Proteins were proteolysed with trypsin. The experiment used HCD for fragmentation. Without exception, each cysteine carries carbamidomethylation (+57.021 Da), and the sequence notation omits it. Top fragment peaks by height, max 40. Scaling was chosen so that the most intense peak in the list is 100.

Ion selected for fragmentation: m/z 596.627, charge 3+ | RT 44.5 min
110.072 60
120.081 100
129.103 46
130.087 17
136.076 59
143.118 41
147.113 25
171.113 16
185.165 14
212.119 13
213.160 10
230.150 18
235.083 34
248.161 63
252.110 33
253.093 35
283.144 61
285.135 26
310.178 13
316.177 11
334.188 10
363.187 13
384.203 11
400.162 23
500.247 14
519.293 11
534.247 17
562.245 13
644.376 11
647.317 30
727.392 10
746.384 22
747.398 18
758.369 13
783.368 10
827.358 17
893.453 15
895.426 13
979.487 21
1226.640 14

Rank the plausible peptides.
FYNHPVHFVFHDTK (confidence 0.99)

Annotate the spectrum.
110.072 (imm. H), 120.081 (imm. F), 129.103 (y1-H2O), 130.087 (y1-NH3), 136.076 (imm. Y), 147.113 (y1), 230.150 (y2-H2O), 248.161 (y2), 252.110 (int NH), 253.093 (int HD), 283.144 (a2), 285.135 (int HF), 334.188 (int HPV), 363.187 (y3), 384.203 (int VHF), 400.162 (int FHD), 500.247 (y4), 534.247 (a4), 562.245 (b4), 647.317 (y5), 727.392 (int PVHFVF), 746.384 (y6), 758.369 (b6), 893.453 (y7), 895.426 (b7), 1226.640 (y10)